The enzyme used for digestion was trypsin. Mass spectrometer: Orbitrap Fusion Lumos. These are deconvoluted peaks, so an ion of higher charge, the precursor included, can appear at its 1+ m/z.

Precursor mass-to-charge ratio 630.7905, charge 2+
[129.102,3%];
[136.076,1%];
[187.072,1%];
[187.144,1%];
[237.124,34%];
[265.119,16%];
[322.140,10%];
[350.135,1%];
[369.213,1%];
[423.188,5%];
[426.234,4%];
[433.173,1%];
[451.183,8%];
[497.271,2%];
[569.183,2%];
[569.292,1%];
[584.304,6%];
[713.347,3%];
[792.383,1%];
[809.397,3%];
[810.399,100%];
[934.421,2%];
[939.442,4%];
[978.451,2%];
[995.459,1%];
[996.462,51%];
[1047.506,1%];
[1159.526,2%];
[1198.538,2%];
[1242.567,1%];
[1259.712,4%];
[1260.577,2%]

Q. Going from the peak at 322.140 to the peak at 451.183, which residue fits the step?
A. Spacing 129.043 -> glutamate (E), residue mass 129.043.

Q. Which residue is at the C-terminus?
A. Residue: arginine (R).

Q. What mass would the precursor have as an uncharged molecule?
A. 1259.566 Da, calculated as (m/z − 1.00728) × 2.

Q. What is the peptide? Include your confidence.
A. {"TYGEPESAGPSR[Label:13C(6)15N(4)]": "firm"}

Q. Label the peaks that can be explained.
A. 810.40 y8; 996.46 y10; 237.12 a2; 265.12 b2; 322.14 b3; 451.18 b4; 584.30 y6; 423.19 a4; 939.44 y9; 426.23 y4; 713.35 y7; 1260.58 precursor; 1159.53 y11; 978.45 y10-H2O; 497.27 y5; 350.14 internal YGE; 136.08 Y immonium; 433.17 b4-H2O; 187.07 internal GE; 792.38 y8-H2O; 369.21 y3

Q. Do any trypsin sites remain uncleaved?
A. No missed cleavages.

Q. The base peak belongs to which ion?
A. Peak at m/z 810.399, assigned y8: the last 8 residues (PESAGPSR), charge 1+.